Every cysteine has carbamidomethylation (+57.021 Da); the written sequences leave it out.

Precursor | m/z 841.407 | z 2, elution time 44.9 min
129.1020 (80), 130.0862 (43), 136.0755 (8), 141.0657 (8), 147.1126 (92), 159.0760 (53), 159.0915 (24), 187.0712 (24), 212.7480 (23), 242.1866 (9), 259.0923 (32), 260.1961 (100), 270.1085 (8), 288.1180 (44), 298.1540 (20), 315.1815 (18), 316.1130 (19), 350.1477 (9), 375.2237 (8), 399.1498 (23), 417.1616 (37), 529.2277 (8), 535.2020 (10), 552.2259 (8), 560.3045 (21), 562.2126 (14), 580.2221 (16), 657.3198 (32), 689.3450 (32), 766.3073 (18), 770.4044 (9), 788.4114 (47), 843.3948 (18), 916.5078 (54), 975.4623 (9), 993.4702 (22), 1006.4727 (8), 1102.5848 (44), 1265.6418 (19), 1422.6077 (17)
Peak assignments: none made
Candidate sequences: no confident match

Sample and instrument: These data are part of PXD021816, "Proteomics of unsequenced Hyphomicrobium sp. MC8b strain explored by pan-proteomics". The origin of the sample is Hyphomicrobium sp. MC8b. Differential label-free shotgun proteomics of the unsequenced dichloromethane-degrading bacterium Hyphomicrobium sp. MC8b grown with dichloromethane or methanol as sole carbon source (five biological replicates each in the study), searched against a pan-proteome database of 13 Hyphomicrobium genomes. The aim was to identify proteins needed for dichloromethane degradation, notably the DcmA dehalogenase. Conditions of this sample: strain: MC8b; material: cells; medium: mineral minimal medium; time: exponential phase; genome: PRJEB40967. enzyme=trypsin. MS used: Q Exactive HF.